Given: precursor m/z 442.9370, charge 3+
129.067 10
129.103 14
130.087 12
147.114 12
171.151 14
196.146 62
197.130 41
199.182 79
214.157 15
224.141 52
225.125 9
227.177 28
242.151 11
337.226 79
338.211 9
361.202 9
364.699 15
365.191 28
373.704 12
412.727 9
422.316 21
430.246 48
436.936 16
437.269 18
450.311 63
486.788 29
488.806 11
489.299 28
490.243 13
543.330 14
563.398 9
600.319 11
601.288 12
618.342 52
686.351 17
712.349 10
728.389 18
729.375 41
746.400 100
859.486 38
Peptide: QLLLIQERWK
Estimated confidence: secure, 99%
Molecular formula: C62H103N17O15 | Intensity explained: 79% | Bond coverage: 7 of 9 | Protein match: Nuclear receptor-binding factor 2 (NRBF2, Q96F24) | Position in protein: 67-76 | Precursor neutral mass: 1325.789 Da | Residues the ladder does not order: Q1-L2, R8-W9
Peak identities: 147.11: y1 | 489.30: y3 | 618.34: y4 | 746.40: y5 | 373.70: y5++ | 859.49: y6 | 430.25: y6++ | 486.79: y7++ | 543.33: y8++ | 242.15: b2 | 129.10: y1-H2O | 130.09: y1-NH3 | 728.39: y5-H2O | 729.38: y5-NH3 | 364.70: y5-H2O++ | 365.19: y5-NH3++ | 224.14: b2-H2O | 225.13: b2-NH3 | 337.23: b3-H2O | 338.21: b3-NH3 | 450.31: b4-H2O | 563.40: b5-H2O | 488.81: b8-H2O++ | 214.16: a2 | 436.94: p-H2O+++ | 199.18: int LL-CO | 227.18: int LL | 437.27: p-H2O+++ 13C

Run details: The sample was sourced from Homo sapiens. The peptides result from digestion with trypsin. The experiment used HCD for fragmentation.